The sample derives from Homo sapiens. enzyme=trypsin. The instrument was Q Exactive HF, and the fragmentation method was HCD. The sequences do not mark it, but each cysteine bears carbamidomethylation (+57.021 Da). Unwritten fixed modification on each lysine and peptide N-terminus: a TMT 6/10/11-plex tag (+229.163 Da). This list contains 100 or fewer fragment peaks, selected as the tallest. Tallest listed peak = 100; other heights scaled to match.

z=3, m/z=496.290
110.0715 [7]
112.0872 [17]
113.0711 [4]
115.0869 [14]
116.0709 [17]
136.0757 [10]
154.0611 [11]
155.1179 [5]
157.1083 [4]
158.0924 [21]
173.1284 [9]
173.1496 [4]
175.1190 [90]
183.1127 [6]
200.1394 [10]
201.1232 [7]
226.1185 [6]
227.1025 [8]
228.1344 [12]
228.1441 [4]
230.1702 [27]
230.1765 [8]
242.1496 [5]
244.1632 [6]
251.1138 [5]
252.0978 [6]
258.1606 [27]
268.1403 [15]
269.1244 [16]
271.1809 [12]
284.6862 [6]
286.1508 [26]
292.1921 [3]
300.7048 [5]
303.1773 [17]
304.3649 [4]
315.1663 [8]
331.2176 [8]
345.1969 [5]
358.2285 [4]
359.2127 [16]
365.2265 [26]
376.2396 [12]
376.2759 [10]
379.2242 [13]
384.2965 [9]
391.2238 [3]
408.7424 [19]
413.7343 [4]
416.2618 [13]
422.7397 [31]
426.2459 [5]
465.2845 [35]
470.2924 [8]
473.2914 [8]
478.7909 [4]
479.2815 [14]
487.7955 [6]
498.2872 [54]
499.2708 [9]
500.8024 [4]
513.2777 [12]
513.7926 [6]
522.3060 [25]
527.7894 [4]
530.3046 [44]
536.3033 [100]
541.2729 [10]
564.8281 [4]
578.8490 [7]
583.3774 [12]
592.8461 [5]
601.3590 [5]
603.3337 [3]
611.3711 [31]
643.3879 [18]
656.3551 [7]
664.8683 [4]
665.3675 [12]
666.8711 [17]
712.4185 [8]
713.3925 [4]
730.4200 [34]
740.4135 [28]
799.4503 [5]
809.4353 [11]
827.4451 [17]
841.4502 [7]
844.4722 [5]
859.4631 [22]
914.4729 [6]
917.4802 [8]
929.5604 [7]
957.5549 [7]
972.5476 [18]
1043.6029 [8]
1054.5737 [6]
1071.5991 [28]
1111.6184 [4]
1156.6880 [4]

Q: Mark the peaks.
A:
- imm. R-NH3, 112.09
- y1-H2O, 157.11
- y1-NH3, 158.09
- int(SL-CO), 173.13
- y1, 175.12
- int(SL-H2O), 183.11
- int(LN-CO), 200.14
- int(SL), 201.12
- int(LN), 228.13
- whole tag, 230.17
- int(IQ), 242.15
- b2++, 258.16
- y2-NH3, 286.15
- y2, 303.18
- int(SLN), 315.17
- a1, 331.22
- b1, 359.21
- b4++, 379.22
- b5-H2O++, 413.73
- y3, 416.26
- b5++, 422.74
- b6++, 479.28
- b2-NH3, 498.29
- y4-NH3, 513.28
- b7-NH3++, 527.79
- y4, 530.30
- b7++, 536.30
- y9++, 564.83
- b8++, 592.85
- b3-NH3, 611.37
- y5, 643.39
- y6-NH3, 713.39
- y6, 730.42
- b4-NH3, 740.41
- b5-NH3, 827.45
- y7-H2O, 841.45
- b5, 844.47
- y7, 859.46
- a6, 929.56
- b6, 957.55
- y8, 972.55
- a7, 1043.60
- b7-NH3, 1054.57
- b7, 1071.60
- y9-NH3, 1111.62

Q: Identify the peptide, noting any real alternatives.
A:
* ERLESLNIQR, probability 99%